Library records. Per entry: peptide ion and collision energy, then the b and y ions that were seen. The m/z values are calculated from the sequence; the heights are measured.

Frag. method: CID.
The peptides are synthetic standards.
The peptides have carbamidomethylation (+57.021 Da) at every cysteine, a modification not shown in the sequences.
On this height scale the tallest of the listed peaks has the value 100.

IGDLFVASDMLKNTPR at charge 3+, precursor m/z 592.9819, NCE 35
171.113 / 1 b2;
187.113 / 1 y3++;
244.135 / 1 y4++;
272.172 / 1 y2;
286.140 / 12 b3;
364.724 / 1 y6++;
373.219 / 1 y3;
399.224 / 7 b4;
430.245 / 2 y7++;
487.262 / 3 y4;
531.274 / 8 y9++;
546.292 / 12 b5;
566.793 / 20 y10++;
615.357 / 1 y5;
616.327 / 64 y11++;
645.361 / 6 b6;
689.861 / 100 y12++;
702.863 / 1 b13++;
716.398 / 5 b7;
728.441 / 1 y6;
746.403 / 21 y13++;
753.387 / 1 b14++;
803.917 / 54 y14++;
832.427 / 71 y15++;
859.482 / 1 y7;
918.457 / 1 b9;
974.509 / 1 y8;
1049.497 / 1 b10;
1132.578 / 1 y10;
1162.581 / 1 b11

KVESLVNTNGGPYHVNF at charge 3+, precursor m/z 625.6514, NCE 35
179.110 / 1 b3++;
228.171 / 2 b2;
279.168 / 1 b5++;
280.129 / 10 y2;
328.703 / 3 b6++;
340.164 / 1 y5++;
357.213 / 5 b3;
379.198 / 6 y3;
388.690 / 9 y6++;
417.201 / 15 y7++;
436.248 / 11 b8++;
444.245 / 11 b4;
445.711 / 9 y8++;
493.269 / 20 b9++;
502.733 / 5 y9++;
516.257 / 6 y4;
521.780 / 16 b10++;
550.291 / 15 b11++;
553.257 / 11 y10++;
557.329 / 10 b5;
610.278 / 21 y11++;
656.398 / 18 b6;
659.812 / 5 y12++;
679.320 / 2 y5;
680.349 / 3 b13++;
716.354 / 2 y13++;
748.878 / 8 b14++;
770.441 / 14 b7;
776.373 / 15 y6;
798.412 / 32 b15++;
824.392 / 9 y15++;
833.394 / 8 y7;
855.434 / 100 b16++;
871.488 / 6 b8;
873.926 / 15 y16++;
890.416 / 19 y8;
985.531 / 6 b9;
1004.458 / 5 y9;
1042.553 / 3 b10;
1099.574 / 2 b11;
1105.506 / 1 y10;
1219.549 / 1 y11;
1318.617 / 1 y12

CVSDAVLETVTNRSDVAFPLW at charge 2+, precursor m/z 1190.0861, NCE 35
347.138 / 1 b3;
415.234 / 63 y3;
462.165 / 1 b4;
533.202 / 1 b5;
562.302 / 40 y4;
632.271 / 4 b6;
633.340 / 15 y5;
653.333 / 1 y11++;
723.356 / 1 b13++;
732.408 / 3 y6;
745.355 / 4 b7;
753.391 / 2 y13++;
766.872 / 2 b14++;
824.386 / 3 b15++;
847.435 / 6 y7;
873.920 / 4 b16++;
874.398 / 7 b8;
874.454 / 7 y15++;
909.439 / 9 b17++;
923.989 / 3 y16++;
934.467 / 5 y8;
959.507 / 1 y17++;
975.445 / 11 b9;
982.973 / 8 b18++;
1031.499 / 12 b19++;
1060.537 / 6 y19++;
1074.514 / 11 b10;
1088.041 / 14 b20++;
1090.568 / 10 y9;
1175.561 / 3 b11;
1204.611 / 11 y10;
1289.604 / 3 b12;
1305.659 / 21 y11;
1404.727 / 6 y12;
1445.705 / 13 b13;
1505.775 / 9 y13;
1532.737 / 8 b14;
1634.817 / 8 y14;
1647.764 / 7 b15;
1746.833 / 38 b16;
1747.901 / 51 y15;
1817.870 / 35 b17;
1846.970 / 1 y16;
1918.007 / 2 y17;
1964.938 / 100 b18

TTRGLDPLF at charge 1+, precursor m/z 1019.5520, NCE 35
359.204 / 2 b3;
376.223 / 1 y3;
416.225 / 1 b4;
491.250 / 1 y4;
529.309 / 1 b5;
604.334 / 1 y5;
644.336 / 100 b6;
661.356 / 1 y6;
741.389 / 1 b7;
817.457 / 1 y7;
854.473 / 1 b8;
918.504 / 1 y8

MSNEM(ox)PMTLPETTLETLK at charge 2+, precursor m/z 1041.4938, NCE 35
333.123 / 1 b3;
361.245 / 1 y3;
462.165 / 2 b4;
490.287 / 2 y4;
516.285 / 2 y9++;
603.371 / 1 y5;
609.201 / 22 b5;
623.350 / 1 y11++;
688.871 / 1 y12++;
704.419 / 3 y6;
706.253 / 2 b6;
737.397 / 2 y13++;
805.467 / 5 y7;
810.915 / 11 y14++;
837.294 / 6 b7;
875.436 / 6 y15++;
934.509 / 2 y8;
938.342 / 11 b8;
975.974 / 2 y17++;
1031.562 / 98 y9;
1051.426 / 9 b9;
1144.646 / 33 y10;
1148.479 / 1 b10;
1245.694 / 22 y11;
1277.521 / 1 b11;
1376.734 / 4 y12;
1378.569 / 1 b12;
1473.787 / 100 y13;
1479.616 / 1 b13;
1592.700 / 1 b14;
1620.822 / 7 y14;
1721.743 / 2 b15;
1749.865 / 1 y15;
1822.791 / 2 b16;
1935.875 / 1 b17

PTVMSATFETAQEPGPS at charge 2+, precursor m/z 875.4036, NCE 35
260.124 / 4 y3;
298.176 / 1 b3;
357.177 / 68 y4;
429.217 / 6 b4;
486.219 / 19 y5;
516.249 / 2 b5;
587.286 / 6 b6;
614.278 / 19 y6;
685.315 / 24 y7;
688.333 / 11 b7;
786.363 / 51 y8;
835.402 / 28 b8;
915.405 / 44 y9;
964.444 / 42 b9;
1062.474 / 17 y10;
1065.492 / 22 b10;
1136.529 / 23 b11;
1163.521 / 16 y11;
1234.559 / 3 y12;
1264.588 / 32 b12;
1321.591 / 11 y13;
1393.630 / 100 b13;
1452.631 / 4 y14;
1490.683 / 1 b14;
1547.705 / 7 b15;
1644.757 / 1 b16;
1652.747 / 1 y16

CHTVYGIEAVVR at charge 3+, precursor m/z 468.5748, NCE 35
175.119 / 18 y1;
187.132 / 5 y3++;
200.076 / 1 b3++;
222.650 / 1 y4++;
249.610 / 2 b4++;
274.187 / 33 y2;
287.171 / 17 y5++;
298.097 / 2 b2;
331.142 / 4 b5++;
343.713 / 14 y6++;
359.652 / 3 b6++;
372.224 / 11 y7++;
373.256 / 46 y3;
399.145 / 2 b3;
416.195 / 100 b7++;
444.293 / 78 y4;
453.756 / 23 y8++;
480.716 / 66 b8++;
498.213 / 8 b4;
503.290 / 2 y9++;
516.234 / 72 b9++;
553.814 / 1 y10++;
565.769 / 46 b10++;
573.336 / 94 y5;
615.303 / 13 b11++;
622.343 / 1 y11++;
661.276 / 10 b5;
686.420 / 5 y6;
718.298 / 22 b6;
743.441 / 5 y7;
831.382 / 28 b7;
906.504 / 1 y8;
960.424 / 3 b8;
1031.462 / 2 b9;
1130.530 / 1 b10

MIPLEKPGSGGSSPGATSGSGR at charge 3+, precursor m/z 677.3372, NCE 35
232.117 / 1 y5++;
232.140 / 1 y2;
245.132 / 6 b2;
318.159 / 1 y7++;
342.185 / 1 b3;
376.194 / 1 y4;
395.196 / 6 y9++;
405.233 / 1 b7++;
438.712 / 2 y10++;
455.269 / 1 b4;
463.226 / 1 y5;
477.260 / 1 b9++;
482.228 / 2 y11++;
510.739 / 1 y12++;
534.281 / 1 b11++;
539.250 / 1 y13++;
564.274 / 4 y6;
577.797 / 2 b12++;
582.766 / 1 y14++;
584.311 / 6 b5;
611.276 / 3 y15++;
621.313 / 6 b13++;
635.311 / 3 y7;
669.840 / 5 b14++;
692.332 / 1 y8;
698.350 / 1 b15++;
712.406 / 2 b6;
723.850 / 3 y17++;
733.869 / 1 b16++;
784.393 / 1 b17++;
788.372 / 2 y18++;
789.385 / 6 y9;
809.459 / 1 b7;
827.909 / 1 b18++;
844.914 / 2 y19++;
856.420 / 1 b19++;
866.480 / 1 b8;
876.417 / 1 y10;
893.440 / 100 y20++;
899.936 / 1 b20++;
928.446 / 1 b21++;
949.982 / 1 y21++;
963.449 / 1 y11;
1010.534 / 1 b10;
1020.470 / 1 y12;
1067.555 / 1 b11;
1154.587 / 1 b12;
1241.620 / 1 b13;
1318.598 / 1 y16;
1395.694 / 1 b15;
1654.811 / 1 b18

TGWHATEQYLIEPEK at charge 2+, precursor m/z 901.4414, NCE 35
276.155 / 2 y2;
345.156 / 2 b3;
373.208 / 48 y3;
392.175 / 1 b7++;
446.245 / 1 y7++;
456.204 / 1 b8++;
482.215 / 20 b4;
502.251 / 26 y4;
510.274 / 1 y8++;
553.252 / 24 b5;
574.795 / 1 y9++;
594.278 / 3 b10++;
615.335 / 16 y5;
625.319 / 1 y10++;
654.299 / 9 b6;
715.341 / 1 b12++;
728.419 / 15 y6;
729.367 / 100 y12++;
763.867 / 1 b13++;
783.342 / 13 b7;
822.407 / 30 y13++;
828.389 / 3 b14++;
850.918 / 7 y14++;
891.482 / 19 y7;
911.401 / 9 b8;
1019.541 / 20 y8;
1074.464 / 18 b9;
1148.583 / 25 y9;
1187.548 / 28 b10;
1249.631 / 66 y10;
1300.632 / 54 b11;
1320.668 / 66 y11;
1429.675 / 80 b12;
1457.727 / 11 y12;
1526.727 / 1 b13;
1655.770 / 5 b14

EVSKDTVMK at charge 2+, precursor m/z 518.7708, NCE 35
147.113 / 3 y1;
229.118 / 12 b2;
278.153 / 30 y2;
297.152 / 1 y5++;
316.150 / 3 b3;
361.199 / 6 y6++;
377.222 / 6 y3;
380.198 / 1 b7++;
404.715 / 64 y7++;
444.245 / 9 b4;
454.250 / 51 y8++;
478.269 / 72 y4;
559.272 / 24 b5;
593.296 / 43 y5;
660.320 / 3 b6;
721.391 / 19 y6;
759.388 / 14 b7;
808.423 / 100 y7;
890.429 / 24 b8;
907.492 / 3 y8